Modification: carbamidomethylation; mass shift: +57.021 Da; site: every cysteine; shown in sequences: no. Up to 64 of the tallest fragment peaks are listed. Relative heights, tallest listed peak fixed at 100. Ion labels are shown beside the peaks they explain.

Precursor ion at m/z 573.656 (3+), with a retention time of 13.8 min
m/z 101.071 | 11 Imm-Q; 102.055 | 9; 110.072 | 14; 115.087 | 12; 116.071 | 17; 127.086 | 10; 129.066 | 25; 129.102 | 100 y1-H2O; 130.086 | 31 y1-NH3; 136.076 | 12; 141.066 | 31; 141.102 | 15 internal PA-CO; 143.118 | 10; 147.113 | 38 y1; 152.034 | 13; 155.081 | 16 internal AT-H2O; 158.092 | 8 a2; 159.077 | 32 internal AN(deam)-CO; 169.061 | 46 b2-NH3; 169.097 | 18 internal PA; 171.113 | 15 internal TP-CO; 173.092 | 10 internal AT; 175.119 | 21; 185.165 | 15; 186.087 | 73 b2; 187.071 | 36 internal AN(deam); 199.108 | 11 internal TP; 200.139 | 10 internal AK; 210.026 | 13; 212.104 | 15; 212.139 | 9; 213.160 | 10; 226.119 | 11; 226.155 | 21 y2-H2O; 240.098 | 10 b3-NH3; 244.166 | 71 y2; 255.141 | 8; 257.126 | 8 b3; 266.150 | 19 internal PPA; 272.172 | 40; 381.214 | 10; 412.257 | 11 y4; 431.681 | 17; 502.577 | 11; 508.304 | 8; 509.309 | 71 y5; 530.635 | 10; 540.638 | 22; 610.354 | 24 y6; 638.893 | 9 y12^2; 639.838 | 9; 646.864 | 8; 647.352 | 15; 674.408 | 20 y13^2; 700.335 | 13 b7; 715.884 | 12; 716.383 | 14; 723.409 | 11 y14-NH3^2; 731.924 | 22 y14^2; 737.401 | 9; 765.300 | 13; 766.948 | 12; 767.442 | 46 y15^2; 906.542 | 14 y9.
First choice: GQAN(deam)ATRIPAKTPPAPK
Conf.: confident
Molecular formula: C75H127N23O23
Theoretical neutral mass: 1717.9475 Da
Explained intensity: 64%
Cleavages seen: 11 of 16
Protein: Microtubule-associated protein tau (MAPT, P10636)
Position in protein: 481-497
Precursor neutral mass: 1717.946 Da
Order not fixed by the main ion series: G1-Q2, T6-R7, P9-K11, P14-A15

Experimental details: The origin of the sample is Homo sapiens. The sample: run type: fraction series; material: post-mortem brain tissue; clinical group: dementia; fraction: ERLIC fraction 05. The sample was digested using trypsin. Fragment ions were generated by HCD.